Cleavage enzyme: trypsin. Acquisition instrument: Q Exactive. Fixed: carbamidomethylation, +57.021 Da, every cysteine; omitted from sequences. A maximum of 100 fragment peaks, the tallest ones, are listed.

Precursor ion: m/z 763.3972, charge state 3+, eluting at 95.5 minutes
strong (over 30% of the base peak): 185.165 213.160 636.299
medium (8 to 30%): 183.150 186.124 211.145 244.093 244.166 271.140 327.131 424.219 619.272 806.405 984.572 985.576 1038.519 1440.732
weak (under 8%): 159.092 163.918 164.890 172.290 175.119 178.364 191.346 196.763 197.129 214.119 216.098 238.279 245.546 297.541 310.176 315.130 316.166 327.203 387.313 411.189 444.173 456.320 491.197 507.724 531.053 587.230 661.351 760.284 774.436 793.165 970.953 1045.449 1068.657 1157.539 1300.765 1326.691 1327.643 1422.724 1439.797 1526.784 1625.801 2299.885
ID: IVNEAESDLRELLGIPDNYK
Confidence: very likely, 90%
Modified residues: none
Elemental formula: C100H162N26O35
Precursor error: +0.1 ppm
Bond coverage: 6 of 19
Precursor neutral mass: 2287.170 Da
Residues whose order the peaks leave open: I1-V2, E4-L13, G14-I15, P16-D17, Y19-K20
Peak identities: 183.150 (int IP-CO); 185.165 (a2); 186.124 (int VN-CO); 211.145 (int IP); 213.160 (b2); 214.119 (int VN); 216.098 (int NE-CO); 244.093 (int NE); 310.176 (y2); 315.130 (int NEA); 327.131 (int PDN); 327.203 (b3); 424.219 (y3); 444.173 (int NEAE); 619.272 (y5-NH3); 636.299 (y5); 806.405 (y7); 1038.519 (y18++)